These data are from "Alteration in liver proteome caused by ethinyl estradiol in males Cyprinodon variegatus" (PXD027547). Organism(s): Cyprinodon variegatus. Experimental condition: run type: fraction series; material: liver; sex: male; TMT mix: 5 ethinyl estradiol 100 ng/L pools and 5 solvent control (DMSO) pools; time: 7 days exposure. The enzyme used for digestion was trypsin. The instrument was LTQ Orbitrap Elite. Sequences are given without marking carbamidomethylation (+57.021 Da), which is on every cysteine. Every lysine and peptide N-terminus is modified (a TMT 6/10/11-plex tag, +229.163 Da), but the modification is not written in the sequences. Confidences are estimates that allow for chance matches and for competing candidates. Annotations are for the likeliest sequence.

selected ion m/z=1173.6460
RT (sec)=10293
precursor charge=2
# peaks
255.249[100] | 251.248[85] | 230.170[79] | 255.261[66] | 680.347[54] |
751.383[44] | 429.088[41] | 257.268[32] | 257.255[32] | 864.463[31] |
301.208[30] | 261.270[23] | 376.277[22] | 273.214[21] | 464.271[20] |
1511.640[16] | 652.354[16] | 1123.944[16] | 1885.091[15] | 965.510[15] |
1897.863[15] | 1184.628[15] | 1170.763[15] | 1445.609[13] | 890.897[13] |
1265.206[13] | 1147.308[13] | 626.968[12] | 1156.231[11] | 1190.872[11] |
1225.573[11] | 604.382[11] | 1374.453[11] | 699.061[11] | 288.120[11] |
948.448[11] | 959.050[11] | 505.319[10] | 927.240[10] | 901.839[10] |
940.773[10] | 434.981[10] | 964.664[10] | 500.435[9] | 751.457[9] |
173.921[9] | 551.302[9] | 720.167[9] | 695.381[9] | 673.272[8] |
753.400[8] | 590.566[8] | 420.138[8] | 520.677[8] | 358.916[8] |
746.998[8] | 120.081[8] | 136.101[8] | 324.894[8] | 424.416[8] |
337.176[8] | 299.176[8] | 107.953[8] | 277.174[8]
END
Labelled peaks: 376.277 [y1] | 505.319 [y2] | 604.382 [y3] | 751.457 [y4] | 301.208 [b1] | 464.271 [b2] | 551.302 [b3] | 680.347 [b4] | 751.383 [b5] | 864.463 [b6] | 965.510 [b7] | 273.214 [a1] | 652.354 [a4] | 288.120 [int(SEA)] | 120.081 [imm. F] | 230.170 [whole tag]
Top candidate: AYSEALTAFGNGALFVEK
Confidence: secure, 99%
Mods: only the fixed ones
Formula: C103[13C]8H170N22[15N]2O31
Calculated mass: 2345.2673 Da
Precursor mass error: +4.3 ppm
Explained intensity: 33%
Precursor neutral mass: 2345.277 Da
Order not fixed by the main ion series: A8-L14